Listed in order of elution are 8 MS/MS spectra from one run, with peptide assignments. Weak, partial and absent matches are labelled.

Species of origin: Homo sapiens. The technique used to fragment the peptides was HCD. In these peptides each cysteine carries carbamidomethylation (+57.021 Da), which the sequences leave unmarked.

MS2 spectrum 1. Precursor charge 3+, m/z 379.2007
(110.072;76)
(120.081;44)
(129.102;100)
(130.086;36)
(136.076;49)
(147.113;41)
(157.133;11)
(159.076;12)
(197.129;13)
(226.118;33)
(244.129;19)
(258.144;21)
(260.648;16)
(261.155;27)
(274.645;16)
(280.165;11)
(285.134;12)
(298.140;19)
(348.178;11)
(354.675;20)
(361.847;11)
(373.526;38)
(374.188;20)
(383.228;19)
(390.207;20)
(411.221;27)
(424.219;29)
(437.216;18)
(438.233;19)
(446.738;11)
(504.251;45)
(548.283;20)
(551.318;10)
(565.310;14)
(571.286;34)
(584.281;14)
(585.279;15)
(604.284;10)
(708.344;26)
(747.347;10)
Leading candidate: KDAIHFYNK [high, 99%]
Order not shown by the fragments: none
Peak labels: 129.102: y1-H2O | 110.072: H immonium | 136.076: Y immonium | 504.251: y8++ | 120.081: F immonium | 147.113: y1 | 373.526: p-NH3+++ | 130.086: y1-NH3 | 571.286: y4 | 226.118: b2-H2O | 424.219: y3 | 411.221: y6++ | 261.155: y2 | 708.344: y5 | 548.283: b5-NH3 | 354.675: y5++ | 244.129: b2 | 298.140: b3-NH3 | 437.216: internal DAIH | 274.645: b5-NH3++ | 565.310: b5 | 285.134: internal HF | 348.178: b6-NH3++ | 446.738: y7++

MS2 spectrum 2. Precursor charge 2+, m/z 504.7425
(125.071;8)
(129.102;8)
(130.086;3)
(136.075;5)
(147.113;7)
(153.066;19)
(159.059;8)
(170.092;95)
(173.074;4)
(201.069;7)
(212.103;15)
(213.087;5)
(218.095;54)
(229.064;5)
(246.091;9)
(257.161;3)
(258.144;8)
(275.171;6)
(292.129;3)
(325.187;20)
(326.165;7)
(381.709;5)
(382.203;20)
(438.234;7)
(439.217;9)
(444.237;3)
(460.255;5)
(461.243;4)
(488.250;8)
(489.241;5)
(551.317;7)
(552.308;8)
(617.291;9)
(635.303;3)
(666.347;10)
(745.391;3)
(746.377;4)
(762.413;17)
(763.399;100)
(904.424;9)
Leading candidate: NMPN[Deamidated]LYQK [high, 99%]
Order not shown by the fragments: N1-M2
Peak labels: 763.399: y6 | 218.095: a2 | 382.203: y6++ | 666.347: y5 | 246.091: b2 | 617.291: internal PN[Deamidated]LYQ | 258.144: y2-NH3 | 129.102: y1-H2O | 551.317: y4 | 438.234: y3 | 147.113: y1 | 275.171: y2 | 136.075: Y immonium | 229.064: b2-NH3 | 213.087: internal PN[Deamidated] | 746.377: y6-NH3 | 292.129: internal YQ | 130.086: y1-NH3 | 257.161: y2-H2O

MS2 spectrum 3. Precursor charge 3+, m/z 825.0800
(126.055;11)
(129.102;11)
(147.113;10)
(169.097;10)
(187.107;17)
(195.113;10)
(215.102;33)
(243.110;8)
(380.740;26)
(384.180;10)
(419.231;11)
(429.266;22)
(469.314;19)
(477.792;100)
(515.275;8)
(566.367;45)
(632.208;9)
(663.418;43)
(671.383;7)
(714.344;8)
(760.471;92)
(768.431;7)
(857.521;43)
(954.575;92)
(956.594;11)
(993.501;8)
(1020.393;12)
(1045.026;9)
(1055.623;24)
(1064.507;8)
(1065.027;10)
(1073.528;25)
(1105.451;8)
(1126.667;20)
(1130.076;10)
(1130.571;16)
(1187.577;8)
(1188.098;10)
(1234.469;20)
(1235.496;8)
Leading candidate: VDLGSMDEEEEIATPPPPPPPKK [high, 99%]
Order not shown by the fragments: G4-E11, P20-K22
Peak labels: 477.792: y9++ | 760.471: y7 | 954.575: y9 | 566.367: y5 | 857.521: y8 | 663.418: y6 | 215.102: b2 | 380.740: y7++ | 1073.528: y20++ | 1055.623: y10 | 429.266: y8++ | 1234.469: b11 | 1126.667: y11 | 469.314: y4 | 187.107: a2 | 1130.571: y21++ 13C | 129.102: y1-H2O | 147.113: y1 | 195.113: internal PP | 1130.076: y21++ | 1187.577: y22++ | 1064.507: y20-H2O++

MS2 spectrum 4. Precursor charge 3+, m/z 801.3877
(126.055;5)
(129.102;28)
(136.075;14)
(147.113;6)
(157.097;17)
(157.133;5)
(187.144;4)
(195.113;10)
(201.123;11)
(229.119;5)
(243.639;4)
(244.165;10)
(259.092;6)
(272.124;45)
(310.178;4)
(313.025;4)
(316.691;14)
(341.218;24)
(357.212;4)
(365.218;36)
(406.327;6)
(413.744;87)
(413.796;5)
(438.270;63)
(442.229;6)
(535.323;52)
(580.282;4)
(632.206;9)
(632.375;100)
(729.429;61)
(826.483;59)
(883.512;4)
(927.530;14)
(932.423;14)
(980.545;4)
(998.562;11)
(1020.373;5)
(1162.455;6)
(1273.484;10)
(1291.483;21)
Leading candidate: GVDLGSMDEEEEIATPPPPPPPK [high, 99%]
Order not shown by the fragments: G1-V2, L4-G5, S6-E11, E12-I13
Peak labels: 632.375: y6 | 413.744: y8++ | 438.270: y4 | 729.429: y7 | 826.483: y8 | 535.323: y5 | 272.124: b3 | 365.218: y7++ | 129.102: a2 | 341.218: y3 | 157.097: b2 | 316.691: y6++ | 927.530: y9 | 201.123: internal DL-CO | 998.562: y10 | 1273.484: b12-H2O | 195.113: internal PP | 244.165: y2 | 1162.455: b11 | 259.092: internal EE | 147.113: y1 | 442.229: b5 | 229.119: internal DL

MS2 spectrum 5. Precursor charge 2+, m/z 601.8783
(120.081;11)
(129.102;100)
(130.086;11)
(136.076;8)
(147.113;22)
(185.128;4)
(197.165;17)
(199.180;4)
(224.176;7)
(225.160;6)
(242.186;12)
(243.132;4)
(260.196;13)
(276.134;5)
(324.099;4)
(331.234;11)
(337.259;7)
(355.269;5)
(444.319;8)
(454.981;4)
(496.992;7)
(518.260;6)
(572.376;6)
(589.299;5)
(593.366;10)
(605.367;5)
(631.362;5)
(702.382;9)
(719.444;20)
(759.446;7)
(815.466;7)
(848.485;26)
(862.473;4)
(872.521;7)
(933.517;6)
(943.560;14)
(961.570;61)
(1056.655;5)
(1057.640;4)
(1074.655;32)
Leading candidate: KLLEFQLALK [high, 99%]
Order not shown by the fragments: none
Peak labels: 129.102: y1-H2O | 961.570: y8 | 1074.655: y9 | 848.485: y7 | 147.113: y1 | 719.444: y6 | 943.560: b8 | 260.196: y2 | 242.186: b2 | 130.086: y1-NH3 | 120.081: F immonium | 331.234: y3 | 593.366: p-NH3++ | 444.319: y4 | 872.521: b7 | 224.176: b2-H2O | 759.446: b6 | 337.259: b3-H2O | 225.160: b2-NH3 | 572.376: y5 | 518.260: internal LEFQ | 276.134: internal FQ | 355.269: b3 | 243.132: internal LE | 185.128: internal LA

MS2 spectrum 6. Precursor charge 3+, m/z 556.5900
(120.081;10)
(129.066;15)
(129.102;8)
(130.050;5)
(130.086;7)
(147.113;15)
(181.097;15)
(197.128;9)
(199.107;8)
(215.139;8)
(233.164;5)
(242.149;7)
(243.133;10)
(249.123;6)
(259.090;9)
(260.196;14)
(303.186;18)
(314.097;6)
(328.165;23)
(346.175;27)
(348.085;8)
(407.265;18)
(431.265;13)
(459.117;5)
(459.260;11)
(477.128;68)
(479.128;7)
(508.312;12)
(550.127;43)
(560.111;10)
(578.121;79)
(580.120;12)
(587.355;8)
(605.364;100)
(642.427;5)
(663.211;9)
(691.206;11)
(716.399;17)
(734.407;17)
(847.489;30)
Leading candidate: CEECIQ[Deamidated]LEPTFIK [medium, 80%] / CEECIQLEPTFIK picked at isotope +1 [very low, 10%]
Peak labels (best match): 605.364: y5 | 847.489: y7 | 346.175: internal PTF | 328.165: internal PTF-H2O | 407.265: y3 | 303.186: y5++ | 716.399: y6-H2O | 734.407: y6 | 147.113: y1 | 260.196: y2 | 508.312: y4 | 459.260: internal PTFI | 120.081: F immonium | 587.355: y5-H2O | 129.102: y1-H2O | 130.086: y1-NH3

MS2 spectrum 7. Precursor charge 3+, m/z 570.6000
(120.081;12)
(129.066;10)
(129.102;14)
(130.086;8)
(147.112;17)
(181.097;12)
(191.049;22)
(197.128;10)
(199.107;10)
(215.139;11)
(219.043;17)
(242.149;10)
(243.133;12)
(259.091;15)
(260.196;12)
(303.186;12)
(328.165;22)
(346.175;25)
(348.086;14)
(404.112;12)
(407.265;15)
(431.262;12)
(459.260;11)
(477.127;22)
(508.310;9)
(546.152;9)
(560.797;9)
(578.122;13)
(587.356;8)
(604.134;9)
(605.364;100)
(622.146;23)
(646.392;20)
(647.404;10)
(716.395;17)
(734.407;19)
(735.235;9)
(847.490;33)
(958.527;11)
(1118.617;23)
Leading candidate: [Carbamyl]-CEECIQLEPTFIK [high, 99%]
Order not shown by the fragments: C1-I5
Peak labels: 605.364: y5 | 847.490: y7 | 346.175: internal PTF | 328.165: internal PTF-H2O | 734.407: y6 | 716.395: y6-H2O | 147.112: y1 | 407.265: y3 | 259.091: internal EE | 129.102: y1-H2O | 243.133: internal LE | 120.081: F immonium | 260.196: y2 | 181.097: internal PT-H2O | 303.186: y5++ | 215.139: internal LE-CO | 958.527: y8-NH3 | 459.260: internal PTFI | 242.149: internal IQ | 199.107: internal PT | 508.310: y4 | 735.235: b5 | 587.356: y5-H2O | 130.086: y1-NH3

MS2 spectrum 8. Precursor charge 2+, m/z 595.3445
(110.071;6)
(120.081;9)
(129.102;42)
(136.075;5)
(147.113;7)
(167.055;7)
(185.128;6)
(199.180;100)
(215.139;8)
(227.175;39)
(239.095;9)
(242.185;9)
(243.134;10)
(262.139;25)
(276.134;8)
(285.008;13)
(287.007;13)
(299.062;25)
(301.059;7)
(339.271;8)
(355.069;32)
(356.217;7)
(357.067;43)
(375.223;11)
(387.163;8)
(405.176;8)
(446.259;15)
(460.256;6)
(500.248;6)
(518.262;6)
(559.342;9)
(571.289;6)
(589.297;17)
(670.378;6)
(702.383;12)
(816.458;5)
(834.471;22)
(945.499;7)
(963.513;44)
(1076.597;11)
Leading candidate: LLEFQLALKD [high, 99%]
Order not shown by the fragments: F4-Q5, K9-D10
Peak labels: 199.180: a2 | 963.513: y8 | 227.175: b2 | 262.139: y2 | 834.471: y7 | 446.259: y4 | 375.223: y3 | 1076.597: y9 | 243.134: internal LE | 559.342: y5 | 242.185: internal LK | 120.081: F immonium | 405.176: internal EFQ | 387.163: internal EFQ-H2O | 215.139: internal LE-CO | 276.134: internal FQ | 945.499: y8-H2O | 356.217: b3 | 460.256: internal FQLA | 518.262: internal LEFQ | 670.378: y6-NH3 | 185.128: internal LA | 816.458: y7-H2O